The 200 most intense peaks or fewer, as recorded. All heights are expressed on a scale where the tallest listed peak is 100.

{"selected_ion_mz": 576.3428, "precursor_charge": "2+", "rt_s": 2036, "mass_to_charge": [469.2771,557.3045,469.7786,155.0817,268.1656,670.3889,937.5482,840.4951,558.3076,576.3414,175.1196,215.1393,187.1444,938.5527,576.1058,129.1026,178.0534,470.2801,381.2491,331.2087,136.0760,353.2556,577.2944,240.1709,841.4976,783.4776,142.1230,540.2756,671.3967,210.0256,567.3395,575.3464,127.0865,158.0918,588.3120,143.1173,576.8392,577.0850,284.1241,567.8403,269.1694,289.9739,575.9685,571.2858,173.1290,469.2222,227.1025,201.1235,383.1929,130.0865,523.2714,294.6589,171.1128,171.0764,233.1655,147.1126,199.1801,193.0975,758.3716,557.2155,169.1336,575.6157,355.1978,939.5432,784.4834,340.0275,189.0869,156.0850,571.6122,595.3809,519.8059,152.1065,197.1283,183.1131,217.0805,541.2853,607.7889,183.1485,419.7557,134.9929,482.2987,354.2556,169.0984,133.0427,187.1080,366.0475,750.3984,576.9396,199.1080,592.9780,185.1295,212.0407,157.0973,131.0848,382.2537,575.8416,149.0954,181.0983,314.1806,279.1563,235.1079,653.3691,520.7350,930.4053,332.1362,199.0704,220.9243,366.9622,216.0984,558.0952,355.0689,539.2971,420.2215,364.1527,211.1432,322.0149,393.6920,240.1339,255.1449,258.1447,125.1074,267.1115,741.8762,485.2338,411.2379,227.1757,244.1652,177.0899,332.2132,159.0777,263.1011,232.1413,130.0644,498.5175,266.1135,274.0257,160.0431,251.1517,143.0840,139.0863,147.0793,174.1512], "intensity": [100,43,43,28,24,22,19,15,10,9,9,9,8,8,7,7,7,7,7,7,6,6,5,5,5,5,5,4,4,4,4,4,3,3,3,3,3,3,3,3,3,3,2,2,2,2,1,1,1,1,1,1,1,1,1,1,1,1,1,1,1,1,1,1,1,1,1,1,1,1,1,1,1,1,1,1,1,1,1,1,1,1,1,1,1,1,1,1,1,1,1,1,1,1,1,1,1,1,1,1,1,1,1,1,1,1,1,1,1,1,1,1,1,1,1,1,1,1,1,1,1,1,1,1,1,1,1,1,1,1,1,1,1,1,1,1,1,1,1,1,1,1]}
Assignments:
127.0865	int(PG-CO)
129.1026	int(GV-CO)
143.1173	int(GI-CO)
155.0817	int(PG)
156.0850	int(PG) 13C
157.0973	int(GV)
158.0918	y1-NH3
171.1128	int(GI)
175.1196	y1
181.0983	int(TP-H2O)
183.1485	int(LP-CO)
187.1444	a2
197.1283	b2-H2O
199.1080	int(TP)
199.1801	int(IL-CO)
211.1432	int(LP)
215.1393	b2
227.1025	int(PE)
227.1757	int(IL)
266.1135	int(PEG-H2O)
268.1656	int(PGI)
269.1694	int(PGI) 13C
279.1563	y5 2+
284.1241	int(PEG)
314.1806	y3-NH3
331.2087	y3
332.2132	y3 13C
381.2491	int(PGIL)
382.2537	int(PGIL) 13C
383.1929	int(PEGV)
469.2771	y9 2+
469.7786	y9 2+ 13C
470.2801	y9 2+ 13C2
482.2987	b5
519.8059	y10 2+
539.2971	y5-H2O
540.2756	y5-NH3
557.3045	y5
558.3076	y5 13C
567.3395	p-H2O 2+
567.8403	p-H2O 2+ 13C
576.3414	p 2+
576.8392	p 2+ 13C
595.3809	b6
653.3691	y6-NH3
670.3889	y6
671.3967	y6 13C
783.4776	y7
784.4834	y7 13C
840.4951	y8
841.4976	y8 13C
937.5482	y9
938.5527	y9 13C
ID: LTPGILPEGVR
Probability correct: 0.99
PTMs: none
Molecular formula: C52H90N14O15
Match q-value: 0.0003

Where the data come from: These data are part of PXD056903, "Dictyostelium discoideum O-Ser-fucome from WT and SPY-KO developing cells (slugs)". Sample source (organism): Dictyostelium discoideum. Sample details: strain: AX3; genotype: wild type; treatment: immunoprecipitation with anti-O-Ser-fucose antibody; extract: anti-FOS immunoprecipitate. The protease here was trypsin. Acquired on Q Exactive Plus with HCD.